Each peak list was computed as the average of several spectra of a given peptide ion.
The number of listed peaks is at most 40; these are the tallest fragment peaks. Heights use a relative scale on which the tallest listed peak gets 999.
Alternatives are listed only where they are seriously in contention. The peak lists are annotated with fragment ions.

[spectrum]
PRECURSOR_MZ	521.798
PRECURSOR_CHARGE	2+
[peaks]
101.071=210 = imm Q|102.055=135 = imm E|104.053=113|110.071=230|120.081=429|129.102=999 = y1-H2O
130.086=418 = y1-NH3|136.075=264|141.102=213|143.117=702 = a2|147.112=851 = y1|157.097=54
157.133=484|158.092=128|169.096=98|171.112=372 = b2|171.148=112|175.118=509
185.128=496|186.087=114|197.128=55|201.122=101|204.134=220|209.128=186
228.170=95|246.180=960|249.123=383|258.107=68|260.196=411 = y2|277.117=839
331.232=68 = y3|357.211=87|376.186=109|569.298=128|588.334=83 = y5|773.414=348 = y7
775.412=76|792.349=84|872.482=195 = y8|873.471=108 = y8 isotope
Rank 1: AVVGQQEAIK
Probability: 0.99
Molecular formula: C45H79N13O15
Theoretical neutral mass: 1041.5819 Da
Explained intensity: 42%
Backbone bonds with an ion: 6 of 9
From protein: Periplasmic nitrate reductase (napA, P33937)
Location: 31-40
Organism: Escherichia coli
Order not shown by the fragments: A1-V2, G4-Q5, Q6-E7

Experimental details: Species sampled: Escherichia coli. Ions fragmented via HCD.